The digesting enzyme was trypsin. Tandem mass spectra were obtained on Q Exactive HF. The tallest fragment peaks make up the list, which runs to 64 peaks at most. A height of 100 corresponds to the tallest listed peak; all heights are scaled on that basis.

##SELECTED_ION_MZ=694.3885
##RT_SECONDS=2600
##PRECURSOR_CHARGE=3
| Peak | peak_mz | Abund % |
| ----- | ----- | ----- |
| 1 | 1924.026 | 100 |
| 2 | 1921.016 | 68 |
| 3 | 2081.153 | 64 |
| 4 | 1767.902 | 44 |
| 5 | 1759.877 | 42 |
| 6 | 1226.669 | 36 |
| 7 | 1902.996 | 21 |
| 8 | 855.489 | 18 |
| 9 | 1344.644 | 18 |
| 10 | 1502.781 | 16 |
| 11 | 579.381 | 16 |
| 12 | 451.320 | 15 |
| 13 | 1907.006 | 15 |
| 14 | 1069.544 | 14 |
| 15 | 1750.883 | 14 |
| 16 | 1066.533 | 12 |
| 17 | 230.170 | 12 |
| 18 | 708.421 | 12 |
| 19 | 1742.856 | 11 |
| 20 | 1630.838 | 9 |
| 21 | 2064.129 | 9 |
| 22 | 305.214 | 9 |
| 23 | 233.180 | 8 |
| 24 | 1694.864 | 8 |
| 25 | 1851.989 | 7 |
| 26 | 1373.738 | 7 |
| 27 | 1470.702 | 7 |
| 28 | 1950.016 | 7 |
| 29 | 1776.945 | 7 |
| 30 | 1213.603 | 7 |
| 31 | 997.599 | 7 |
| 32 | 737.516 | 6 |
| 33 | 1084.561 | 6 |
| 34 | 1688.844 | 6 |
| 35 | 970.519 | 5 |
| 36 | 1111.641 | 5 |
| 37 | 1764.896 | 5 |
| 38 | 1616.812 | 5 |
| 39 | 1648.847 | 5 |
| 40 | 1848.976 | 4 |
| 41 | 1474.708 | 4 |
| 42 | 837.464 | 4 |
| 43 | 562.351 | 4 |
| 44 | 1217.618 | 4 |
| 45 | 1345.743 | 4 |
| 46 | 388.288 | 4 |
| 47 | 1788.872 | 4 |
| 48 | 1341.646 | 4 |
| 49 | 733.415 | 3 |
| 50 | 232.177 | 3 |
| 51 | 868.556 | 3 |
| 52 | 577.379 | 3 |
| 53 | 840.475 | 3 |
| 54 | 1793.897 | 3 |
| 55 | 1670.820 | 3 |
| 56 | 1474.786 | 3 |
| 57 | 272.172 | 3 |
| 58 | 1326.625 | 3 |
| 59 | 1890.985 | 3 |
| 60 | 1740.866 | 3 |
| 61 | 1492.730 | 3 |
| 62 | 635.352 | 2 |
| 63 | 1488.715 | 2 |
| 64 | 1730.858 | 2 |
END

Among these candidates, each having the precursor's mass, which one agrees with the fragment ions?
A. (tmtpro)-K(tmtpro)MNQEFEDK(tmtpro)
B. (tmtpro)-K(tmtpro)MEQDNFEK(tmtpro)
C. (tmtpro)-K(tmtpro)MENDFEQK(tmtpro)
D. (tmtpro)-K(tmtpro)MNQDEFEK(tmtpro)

It is C, (tmtpro)-K(tmtpro)MENDFEQK(tmtpro). Compare the matched b and y ions: 6 for A, 8 for B, 16 for C and 6 for D.

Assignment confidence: almost certain
Fragment assignments: tag ion 305.214; y1 451.320; y2-NH3 562.351; y2 579.381; y3 708.421; b1 737.516; y4 855.489; b2 868.556; y5 970.519; b3 997.599; y6 1084.561; b4 1111.641; y7 1213.603; b5 1226.669; y8-H2O 1326.625; y8 1344.644; a6 1345.743; b6 1373.738; a7 1474.786; b7 1502.781; b8 1630.838; p 2081.153